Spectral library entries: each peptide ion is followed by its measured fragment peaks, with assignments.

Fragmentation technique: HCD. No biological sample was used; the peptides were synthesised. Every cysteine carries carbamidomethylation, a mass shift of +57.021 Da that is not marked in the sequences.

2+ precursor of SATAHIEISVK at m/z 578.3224
110.07	3	immonium H
129.10	11	y1-H2O
130.09	8	y1-NH3
131.08	9	a2
147.11	32	y1
159.08	16	b2
173.09	2	int(AT)
173.13	1	?
209.10	1	int(AH)
214.12	2	?
215.10	2	?
228.17	1	y2-H2O
229.15	3	y2-NH3
232.13	1	a3
242.11	10	b3-H2O
246.18	11	y2
260.12	18	b3
285.16	2	?
287.14	1	?
301.13	1	?
310.15	2	int(TAH)
313.15	21	b4-H2O
331.16	6	b4
333.21	18	y3
350.15	2	?
413.25	36	y7 2+
440.23	11	a5
446.30	18	y4
446.73	4	b9-H2O 2+
448.76	27	y8 2+
450.21	2	b5-H2O
455.73	3	b9 2+
468.22	23	b5
478.24	5	?
490.28	12	y9-H2O 2+
493.28	1	int(HIEI)
499.29	96	y9 2+
525.80	2	y10-H2O 2+
534.81	14	y10 2+
547.31	3	?
551.80	2	?
553.31	2	a6
556.31	3	?
560.31	7	?
563.32	2	?
569.32	100	precursor-H2O 2+
570.81	1	?
574.40	1	?
575.34	24	y5
581.30	17	b6
688.42	36	y6
710.35	17	b7
805.42	1	b8-H2O
823.43	16	b8
825.48	45	y7
856.49	1	?
892.45	11	b9-H2O
896.52	18	y8
910.47	12	b9
955.47	1	?
991.52	18	b10-H2O
997.57	15	y9
1009.53	5	b10
1027.54	1	?
Estimated confidence: 0.99

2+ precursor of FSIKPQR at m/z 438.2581
110.07	2	?
112.09	2	immonium R-NH3
115.09	1	?
116.07	1	?
120.08	57	immonium F
129.10	71	?
130.09	2	?
136.08	2	?
147.11	3	?
158.09	3	y1-NH3
159.09	2	?
159.11	4	?
162.09	6	?
173.13	20	int(SI-CO)
175.12	27	y1
183.11	1	int(SI-H2O)
187.11	3	?
189.10	1	?
198.12	1	int(PQ-CO)
200.62	2	?
201.12	3	int(SI)
207.11	22	a2
217.10	4	b2-H2O
226.12	9	int(PQ)
226.16	2	int(KP)
235.11	12	b2
242.19	4	int(IK)
243.15	3	?
244.13	1	?
256.15	4	y4-NH3 2+
264.67	10	y4 2+
286.15	3	y2-NH3
293.62	1	?
302.19	1	?
303.18	4	y2
313.16	3	?
321.21	2	y5 2+
330.18	1	b3-H2O
340.20	3	?
354.22	1	int(KPQ)
364.72	10	y6 2+
366.18	4	?
382.22	4	y3-H2O
383.20	19	y3-NH3
400.23	100	y3
430.18	1	?
468.29	1	?
494.28	1	?
510.31	2	y4-H2O
511.30	5	y4-NH3
528.33	48	y4
574.29	6	?
575.30	10	?
624.38	1	y5-NH3
641.41	25	y5
687.38	2	?
688.38	9	?
710.43	2	y6-H2O
711.41	2	y6-NH3
728.44	23	y6
738.43	2	?
757.40	2	?
774.41	3	?
775.41	13	?
Estimated confidence: 0.99